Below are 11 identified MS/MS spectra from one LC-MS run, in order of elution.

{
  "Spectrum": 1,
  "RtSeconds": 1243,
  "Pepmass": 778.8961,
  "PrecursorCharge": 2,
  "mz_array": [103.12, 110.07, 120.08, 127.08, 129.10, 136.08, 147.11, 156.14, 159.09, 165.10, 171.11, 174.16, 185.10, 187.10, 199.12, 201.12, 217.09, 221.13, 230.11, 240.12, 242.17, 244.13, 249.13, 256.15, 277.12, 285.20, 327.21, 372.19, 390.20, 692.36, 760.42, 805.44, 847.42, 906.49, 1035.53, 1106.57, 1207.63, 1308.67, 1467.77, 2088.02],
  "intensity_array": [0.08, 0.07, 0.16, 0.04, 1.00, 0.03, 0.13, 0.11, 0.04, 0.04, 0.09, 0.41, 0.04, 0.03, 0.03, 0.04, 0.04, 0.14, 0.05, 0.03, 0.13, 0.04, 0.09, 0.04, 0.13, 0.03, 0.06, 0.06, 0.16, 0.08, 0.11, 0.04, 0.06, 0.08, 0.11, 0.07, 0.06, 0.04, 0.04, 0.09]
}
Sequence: TFTTAETITNATSAK
Estimated probability: 0.99
Other possibilities: none found
Monoisotopic mass: 1555.7730 Da | Cleavages seen: 8 of 14
Peak annotations: imm(F) 120.08, y1-H2O 129.10, y1 147.11, y2-NH3 201.12, a2 221.13, b2 249.13, y7 692.36, y8 805.44, b8-H2O 847.42, y9 906.49, y10 1035.53, y11 1106.57, y12 1207.63, y13 1308.67

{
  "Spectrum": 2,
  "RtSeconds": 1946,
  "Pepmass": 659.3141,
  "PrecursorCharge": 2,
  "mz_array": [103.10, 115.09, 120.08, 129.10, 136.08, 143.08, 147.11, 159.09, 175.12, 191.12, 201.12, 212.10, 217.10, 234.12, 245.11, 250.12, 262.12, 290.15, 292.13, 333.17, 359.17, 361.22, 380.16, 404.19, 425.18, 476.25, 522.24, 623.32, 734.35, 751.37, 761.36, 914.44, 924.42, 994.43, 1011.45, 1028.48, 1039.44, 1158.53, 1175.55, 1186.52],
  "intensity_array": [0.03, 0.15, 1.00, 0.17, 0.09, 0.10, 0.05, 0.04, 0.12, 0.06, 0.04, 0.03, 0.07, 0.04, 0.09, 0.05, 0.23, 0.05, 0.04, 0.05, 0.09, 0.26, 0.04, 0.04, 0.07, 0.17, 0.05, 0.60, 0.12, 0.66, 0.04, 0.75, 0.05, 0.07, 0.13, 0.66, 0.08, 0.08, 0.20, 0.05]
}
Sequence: AAFNYQFDSVR
Estimated probability: 0.99
Other possibilities: none found
Monoisotopic mass: 1316.6149 Da | Cleavages seen: 8 of 10
Peak annotations: a2 115.09, imm(F) 120.08, imm(Y) 136.08, b2 143.08, y1 175.12, internal FN-CO 234.12, internal FN 262.12, b3 290.15, internal YQ 292.13, y3 361.22, b4 404.19, internal FNY 425.18, y4 476.25, y5 623.32, y6-NH3 734.35, y6 751.37, y7 914.44, y8-NH3 1011.45, y8 1028.48, y9-NH3 1158.53, y9 1175.55

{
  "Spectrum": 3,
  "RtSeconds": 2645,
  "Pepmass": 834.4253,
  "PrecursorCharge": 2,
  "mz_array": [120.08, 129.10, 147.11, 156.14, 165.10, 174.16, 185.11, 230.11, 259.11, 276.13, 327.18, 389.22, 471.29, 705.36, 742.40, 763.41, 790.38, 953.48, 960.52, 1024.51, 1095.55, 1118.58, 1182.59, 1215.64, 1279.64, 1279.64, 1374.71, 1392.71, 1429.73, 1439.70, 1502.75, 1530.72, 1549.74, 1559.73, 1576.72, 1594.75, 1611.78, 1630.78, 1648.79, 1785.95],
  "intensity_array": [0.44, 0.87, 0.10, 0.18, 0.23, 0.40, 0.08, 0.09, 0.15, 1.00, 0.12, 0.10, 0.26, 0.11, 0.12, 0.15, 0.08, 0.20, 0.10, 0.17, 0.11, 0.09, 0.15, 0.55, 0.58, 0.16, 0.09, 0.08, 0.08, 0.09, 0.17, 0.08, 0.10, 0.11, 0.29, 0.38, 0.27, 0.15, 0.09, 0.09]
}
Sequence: FQLPSAAFTSM[Oxidation]PQVK
Estimated probability: 0.99
Other possibilities: none found
Monoisotopic mass: 1666.8389 Da | Cleavages seen: 9 of 14
Peak annotations: imm(F) 120.08, y1-H2O 129.10, y1 147.11, internal SAA 230.11, b2-NH3 259.11, b2 276.13, b3 389.22, y4 471.29, y6 705.36, y8 953.48, y9-CH4SO 960.52, y9 1024.51, y10 1095.55, y11-CH4SO 1118.58, y11 1182.59, y12-CH4SO 1215.64, y12 1279.64, y13-H2O 1374.71, y13 1392.71, y14-H2O 1502.75

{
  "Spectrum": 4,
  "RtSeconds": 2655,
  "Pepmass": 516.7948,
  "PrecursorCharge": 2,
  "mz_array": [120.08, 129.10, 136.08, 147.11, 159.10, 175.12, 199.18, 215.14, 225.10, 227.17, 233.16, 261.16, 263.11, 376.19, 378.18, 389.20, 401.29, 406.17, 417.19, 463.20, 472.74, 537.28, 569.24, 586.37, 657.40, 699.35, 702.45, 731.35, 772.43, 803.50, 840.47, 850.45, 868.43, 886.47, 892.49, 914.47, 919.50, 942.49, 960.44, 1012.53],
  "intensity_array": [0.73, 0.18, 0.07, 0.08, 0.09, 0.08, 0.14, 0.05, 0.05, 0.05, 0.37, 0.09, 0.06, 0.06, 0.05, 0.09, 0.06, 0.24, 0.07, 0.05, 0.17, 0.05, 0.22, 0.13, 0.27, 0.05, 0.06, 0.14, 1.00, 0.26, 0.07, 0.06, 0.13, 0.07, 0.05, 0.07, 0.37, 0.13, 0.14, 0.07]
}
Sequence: LFDANAILR
Estimated probability: 0.99
Other possibilities: none found
Monoisotopic mass: 1031.5764 Da | Cleavages seen: 6 of 8
Peak annotations: imm(F) 120.08, y1 175.12, internal IL 227.17, a2 233.16, b2 261.16, b3 376.19, y3 401.29, y5 586.37, y6 657.40, y7 772.43, b8-H2O 840.47, y8 919.50

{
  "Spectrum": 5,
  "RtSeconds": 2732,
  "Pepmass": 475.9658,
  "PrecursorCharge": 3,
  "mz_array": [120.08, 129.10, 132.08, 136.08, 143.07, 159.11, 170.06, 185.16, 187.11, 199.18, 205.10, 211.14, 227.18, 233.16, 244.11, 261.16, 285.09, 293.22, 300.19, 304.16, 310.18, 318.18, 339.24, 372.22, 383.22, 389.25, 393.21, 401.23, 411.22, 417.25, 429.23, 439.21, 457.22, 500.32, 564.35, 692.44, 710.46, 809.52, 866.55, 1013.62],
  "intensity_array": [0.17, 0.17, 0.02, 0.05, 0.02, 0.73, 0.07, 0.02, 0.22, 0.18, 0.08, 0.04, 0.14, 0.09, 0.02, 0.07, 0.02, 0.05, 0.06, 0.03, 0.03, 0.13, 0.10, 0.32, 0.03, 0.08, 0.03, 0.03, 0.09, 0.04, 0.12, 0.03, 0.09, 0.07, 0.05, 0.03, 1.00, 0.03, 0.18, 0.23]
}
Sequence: SVILFGVPLKPGAK
Estimated probability: 0.99
Other possibilities: none found
Monoisotopic mass: 1424.8755 Da | Cleavages seen: 8 of 13
Peak annotations: imm(F) 120.08, y1-H2O 129.10, a2 159.11, b2 187.11, internal IL-CO 199.18, internal FG 205.10, internal IL 227.18, internal LF-CO 233.16, internal LF 261.16, b3 300.19, internal FGV 304.16, internal LFG 318.18, internal PLK 339.24, y4 372.22, internal LFGV 417.25, y5 500.32, internal PLKPGA 564.35, y7 710.46, y8 809.52, y9 866.55, y10 1013.62

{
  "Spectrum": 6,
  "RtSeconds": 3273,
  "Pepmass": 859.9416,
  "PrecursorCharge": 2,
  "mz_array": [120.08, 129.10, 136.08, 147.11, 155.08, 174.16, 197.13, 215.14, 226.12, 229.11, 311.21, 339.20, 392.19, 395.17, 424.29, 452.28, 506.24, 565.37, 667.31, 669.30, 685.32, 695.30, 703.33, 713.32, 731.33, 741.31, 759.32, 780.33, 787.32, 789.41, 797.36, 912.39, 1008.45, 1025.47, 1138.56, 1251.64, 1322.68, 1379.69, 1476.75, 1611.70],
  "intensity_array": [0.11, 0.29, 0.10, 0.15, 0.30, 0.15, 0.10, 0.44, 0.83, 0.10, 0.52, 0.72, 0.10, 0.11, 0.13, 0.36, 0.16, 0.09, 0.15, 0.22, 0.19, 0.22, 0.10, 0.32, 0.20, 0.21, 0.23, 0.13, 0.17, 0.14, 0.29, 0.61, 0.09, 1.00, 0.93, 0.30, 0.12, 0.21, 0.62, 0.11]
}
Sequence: EIPGAIILDQYNNMK
Estimated probability: 0.99
Other possibilities: none found
Monoisotopic mass: 1717.8709 Da | Cleavages seen: 12 of 14
Peak annotations: imm(Y) 136.08, y1 147.11, internal PG 155.08, a2 215.14, internal PGA 226.12, internal IPGA 339.20, y3 392.19, y4 506.24, internal PGAIIL 565.37, y5 669.30, y6-NH3 780.33, y6 797.36, y7 912.39, y8-NH3 1008.45, y8 1025.47, y9 1138.56, y10 1251.64, y11 1322.68, y12 1379.69, y13 1476.75

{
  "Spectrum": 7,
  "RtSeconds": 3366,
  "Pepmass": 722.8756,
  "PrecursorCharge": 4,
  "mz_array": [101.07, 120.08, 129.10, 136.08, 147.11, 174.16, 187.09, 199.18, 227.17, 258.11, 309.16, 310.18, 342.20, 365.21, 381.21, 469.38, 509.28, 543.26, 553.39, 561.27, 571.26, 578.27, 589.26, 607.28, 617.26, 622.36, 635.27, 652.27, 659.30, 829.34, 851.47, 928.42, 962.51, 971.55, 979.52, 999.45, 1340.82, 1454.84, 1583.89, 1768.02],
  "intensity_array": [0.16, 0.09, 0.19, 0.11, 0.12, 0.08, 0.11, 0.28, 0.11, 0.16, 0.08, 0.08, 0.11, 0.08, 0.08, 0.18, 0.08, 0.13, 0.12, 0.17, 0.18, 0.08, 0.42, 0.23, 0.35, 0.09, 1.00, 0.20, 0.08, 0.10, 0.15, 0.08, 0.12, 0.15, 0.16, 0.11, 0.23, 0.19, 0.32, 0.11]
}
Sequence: LLDAAVVGQEHYDVATQVQQTLQAYK
Estimated probability: 0.90
Other possibilities: none found
Monoisotopic mass: 2887.4716 Da | Cleavages seen: 8 of 25
Peak annotations: imm(Q) 101.07, imm(Y) 136.08, a2 199.18, b2 227.17, y2 310.18, b3 342.20, y3 381.21, y4 509.28, y5 622.36, y7 851.47, y8-NH3 962.51, y8 979.52

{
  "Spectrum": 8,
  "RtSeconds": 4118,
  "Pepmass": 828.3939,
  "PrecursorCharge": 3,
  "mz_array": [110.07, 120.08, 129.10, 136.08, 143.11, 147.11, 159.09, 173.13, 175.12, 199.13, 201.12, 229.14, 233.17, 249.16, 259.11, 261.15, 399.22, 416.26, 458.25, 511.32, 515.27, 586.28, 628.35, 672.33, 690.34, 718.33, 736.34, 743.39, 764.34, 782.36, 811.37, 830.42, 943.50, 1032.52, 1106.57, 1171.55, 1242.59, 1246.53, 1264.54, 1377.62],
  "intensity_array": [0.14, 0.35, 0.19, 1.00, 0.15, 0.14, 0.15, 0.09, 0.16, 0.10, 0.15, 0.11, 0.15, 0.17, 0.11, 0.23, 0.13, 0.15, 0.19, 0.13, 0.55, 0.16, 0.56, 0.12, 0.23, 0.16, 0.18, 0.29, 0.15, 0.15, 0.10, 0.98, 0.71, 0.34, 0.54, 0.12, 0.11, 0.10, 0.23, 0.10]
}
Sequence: FGGLSEVDESEGGLYLSDIGPWR
Estimated probability: 0.90
Other possibilities: none found
Monoisotopic mass: 2482.1652 Da | Cleavages seen: 10 of 22
Peak annotations: imm(F) 120.08, imm(Y) 136.08, imm(W) 159.09, y1 175.12, y3 458.25, y4 515.27, y5 628.35, b7-H2O 672.33, b7 690.34, y6 743.39, y7 830.42, y8 943.50, y9 1106.57, b13-H2O 1246.53, b13 1264.54, b14 1377.62

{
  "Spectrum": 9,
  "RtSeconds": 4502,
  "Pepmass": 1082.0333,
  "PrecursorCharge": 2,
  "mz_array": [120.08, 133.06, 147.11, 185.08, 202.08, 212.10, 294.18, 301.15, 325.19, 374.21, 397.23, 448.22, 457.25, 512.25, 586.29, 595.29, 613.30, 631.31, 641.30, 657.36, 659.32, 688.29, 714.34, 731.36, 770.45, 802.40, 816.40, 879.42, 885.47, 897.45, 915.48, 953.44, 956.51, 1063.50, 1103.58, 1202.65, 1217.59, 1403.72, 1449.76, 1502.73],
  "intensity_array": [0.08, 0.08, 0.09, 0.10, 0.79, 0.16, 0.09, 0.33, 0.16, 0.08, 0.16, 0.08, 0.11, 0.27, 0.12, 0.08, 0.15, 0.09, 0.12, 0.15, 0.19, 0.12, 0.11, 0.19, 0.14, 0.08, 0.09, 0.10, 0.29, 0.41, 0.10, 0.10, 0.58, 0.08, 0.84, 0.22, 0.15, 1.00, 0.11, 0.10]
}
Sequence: MLIGM[Oxidation]VDAVFADVAQPDQAR
Estimated probability: 0.85
Other possibilities: none found
Monoisotopic mass: 2162.0500 Da | Cleavages seen: 5 of 19
Peak annotations: imm(F) 120.08, y3 374.21, b4-H2O 397.23, y5 586.29, y6 714.34, y11 1217.59, y14 1502.73

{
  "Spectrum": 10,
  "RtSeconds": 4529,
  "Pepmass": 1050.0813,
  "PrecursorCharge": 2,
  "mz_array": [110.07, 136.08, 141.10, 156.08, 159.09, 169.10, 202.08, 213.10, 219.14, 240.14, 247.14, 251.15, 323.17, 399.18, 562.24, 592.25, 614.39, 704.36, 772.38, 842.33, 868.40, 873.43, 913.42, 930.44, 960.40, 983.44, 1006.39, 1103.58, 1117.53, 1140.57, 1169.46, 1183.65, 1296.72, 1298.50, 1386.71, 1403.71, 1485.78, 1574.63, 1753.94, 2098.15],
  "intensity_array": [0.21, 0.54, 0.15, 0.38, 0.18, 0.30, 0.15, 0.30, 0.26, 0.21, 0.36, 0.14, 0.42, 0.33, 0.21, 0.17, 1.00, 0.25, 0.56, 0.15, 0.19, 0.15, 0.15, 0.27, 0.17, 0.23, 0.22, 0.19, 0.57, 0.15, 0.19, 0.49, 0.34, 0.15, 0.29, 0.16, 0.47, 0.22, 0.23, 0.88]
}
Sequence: FVVTAADVIHDFAVPSLGIK
Estimated probability: 0.90
Other possibilities: none found
Monoisotopic mass: 2098.1463 Da | Cleavages seen: 7 of 19
Peak annotations: imm(H) 110.07, b2 247.14, y6 614.39, b7 704.36, y11 1183.65, y12 1296.72, b13 1386.71, b14 1485.78, y17 1753.94

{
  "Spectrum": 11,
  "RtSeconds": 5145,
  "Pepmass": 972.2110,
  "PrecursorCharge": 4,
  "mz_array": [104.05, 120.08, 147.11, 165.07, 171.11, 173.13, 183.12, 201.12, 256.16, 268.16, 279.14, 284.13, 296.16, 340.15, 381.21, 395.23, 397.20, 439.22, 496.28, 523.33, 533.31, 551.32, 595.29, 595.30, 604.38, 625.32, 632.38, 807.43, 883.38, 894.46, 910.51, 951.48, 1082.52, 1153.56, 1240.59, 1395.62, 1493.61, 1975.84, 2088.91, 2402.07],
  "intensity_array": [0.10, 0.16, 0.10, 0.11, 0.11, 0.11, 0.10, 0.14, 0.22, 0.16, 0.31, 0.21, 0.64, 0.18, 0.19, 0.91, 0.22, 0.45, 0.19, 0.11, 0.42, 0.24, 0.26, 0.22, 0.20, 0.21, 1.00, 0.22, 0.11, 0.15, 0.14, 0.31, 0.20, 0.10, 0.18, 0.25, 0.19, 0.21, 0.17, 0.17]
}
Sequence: APEGELGDNMQAAFDEGKDLMVTIISAMGEEAAISFK
Estimated probability: 0.90
Other possibilities: none found
Monoisotopic mass: 3884.8158 Da | Cleavages seen: 9 of 36
Peak annotations: imm(M) 104.05, internal PEG 284.13, y3 381.21, y8-NH3++ 439.22, b9 883.38, y8 894.46, y9 951.48, y10 1082.52, y11 1153.56, y12 1240.59, b19 1975.84, b20 2088.91, b23-H2O 2402.07

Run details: Proteins were cut into peptides with trypsin.